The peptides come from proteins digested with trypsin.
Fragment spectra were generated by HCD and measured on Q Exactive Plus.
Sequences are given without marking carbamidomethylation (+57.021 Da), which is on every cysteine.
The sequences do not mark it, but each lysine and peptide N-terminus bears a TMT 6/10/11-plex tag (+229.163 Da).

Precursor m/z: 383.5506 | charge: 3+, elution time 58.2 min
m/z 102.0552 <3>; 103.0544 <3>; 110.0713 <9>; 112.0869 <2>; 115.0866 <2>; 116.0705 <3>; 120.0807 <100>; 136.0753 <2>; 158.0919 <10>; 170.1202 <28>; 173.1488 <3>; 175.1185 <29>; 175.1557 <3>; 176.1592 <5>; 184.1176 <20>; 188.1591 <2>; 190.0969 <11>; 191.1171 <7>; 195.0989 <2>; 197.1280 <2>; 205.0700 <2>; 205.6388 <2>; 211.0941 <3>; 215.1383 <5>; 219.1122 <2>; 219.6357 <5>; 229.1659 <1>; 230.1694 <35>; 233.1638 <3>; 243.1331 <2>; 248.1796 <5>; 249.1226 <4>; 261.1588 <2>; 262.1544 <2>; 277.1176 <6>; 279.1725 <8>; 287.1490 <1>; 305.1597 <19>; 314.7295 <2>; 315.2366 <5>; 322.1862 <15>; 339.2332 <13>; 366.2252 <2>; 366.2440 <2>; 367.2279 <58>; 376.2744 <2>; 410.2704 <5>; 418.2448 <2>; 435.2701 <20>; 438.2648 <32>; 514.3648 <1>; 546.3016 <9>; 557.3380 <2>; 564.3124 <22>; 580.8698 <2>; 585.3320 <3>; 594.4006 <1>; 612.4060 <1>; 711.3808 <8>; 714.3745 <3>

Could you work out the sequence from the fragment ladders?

A precursor at m/z 383.5506 with charge 3+ means a neutral mass of 1147.630 Da.

y series, C-terminal residue first, counted from water plus a proton (19.018):
y1 175.1185: +156.1007 = R
y2 322.1862: +147.0677 = F
y3 435.2701: +113.0839 = L/I
y4 564.3124: +129.0423 = E
y5 711.3808: +147.0684 = F
Taking the last y ion from MH+ leaves 437.26 = possibly A + H, after taking off the terminal +229.16 (order not shown)

From the N-terminus, the b series, with one proton (1.007) as its origin:
b1 367.2279: +366.2206 = H with the terminal +229.16
b2 438.2648: +71.0369 = A
b3 585.3320: +147.0672 = F
b4 714.3745: +129.0425 = E
MH+ less water exceeds the last b ion by 416.25, corresponding to residues not identified by this step

The matched sequence, HAFEIFR, has a theoretical mass of 1147.634 Da. The masses do not tell L from I, so that choice is not read from the ladders.

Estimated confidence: high, 99%
Assigned peaks:
mz,ion
102.06,imm(E)
110.07,imm(H)
112.09,imm(R-NH3)
120.08,imm(F)
158.09,y1-NH3
175.12,y1
184.12,b1^2
191.12,AF-CO internal
215.14,EI-CO internal
219.11,AF internal
219.64,b2^2
230.17,tag ion
233.16,IF-CO internal
243.13,EI internal
249.12,FE-CO internal
261.16,IF internal
277.12,FE internal
305.16,y2-NH3
322.19,y2
339.23,a1
367.23,b1
410.27,a2
418.24,y3-NH3
435.27,y3
438.26,b2
546.30,y4-H2O
557.34,a3
564.31,y4
585.33,b3
711.38,y5
714.37,b4